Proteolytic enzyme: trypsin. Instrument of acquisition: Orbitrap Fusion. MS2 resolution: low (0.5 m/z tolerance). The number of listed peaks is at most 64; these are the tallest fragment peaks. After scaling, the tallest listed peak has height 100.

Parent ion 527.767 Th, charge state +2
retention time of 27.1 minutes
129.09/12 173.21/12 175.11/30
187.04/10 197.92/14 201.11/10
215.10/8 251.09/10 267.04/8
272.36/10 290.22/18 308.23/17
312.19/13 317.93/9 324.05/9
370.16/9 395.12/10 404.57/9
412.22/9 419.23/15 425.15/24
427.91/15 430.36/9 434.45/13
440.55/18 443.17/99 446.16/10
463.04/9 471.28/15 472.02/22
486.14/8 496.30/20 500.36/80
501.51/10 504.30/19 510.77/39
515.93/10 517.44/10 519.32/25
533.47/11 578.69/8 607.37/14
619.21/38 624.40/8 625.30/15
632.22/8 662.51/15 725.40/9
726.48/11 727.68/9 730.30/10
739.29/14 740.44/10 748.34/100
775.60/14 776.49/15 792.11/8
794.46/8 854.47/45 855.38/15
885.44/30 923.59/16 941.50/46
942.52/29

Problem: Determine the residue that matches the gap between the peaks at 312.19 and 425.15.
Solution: Between the peaks lies a gap of 112.96, matching leucine or isoleucine (L/I), for which the residue mass is 113.08.

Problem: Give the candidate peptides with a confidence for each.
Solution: LSDDQALHR (confident, 99%)

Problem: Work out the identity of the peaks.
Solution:
  173.21 a2
  175.11 y1
  201.11 b2
  312.19 y2
  370.16 y6 2+
  425.15 y3
  427.91 y7 2+
  471.28 y8 2+
  496.30 y4
  607.37 y5-NH3
  624.40 y5
  725.40 b7-H2O
  739.29 y6
  854.47 y7
  855.38 y7 13C
  941.50 y8
  942.52 y8 13C

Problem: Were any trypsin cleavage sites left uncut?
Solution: It has none.

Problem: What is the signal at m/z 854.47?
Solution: The annotation at m/z 854.47 is y7, which stands for the last 7 residues (DDQALHR), charge 1+.

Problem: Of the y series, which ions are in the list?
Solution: y1, y2, y3, y4, y5, y6, y7 and y8.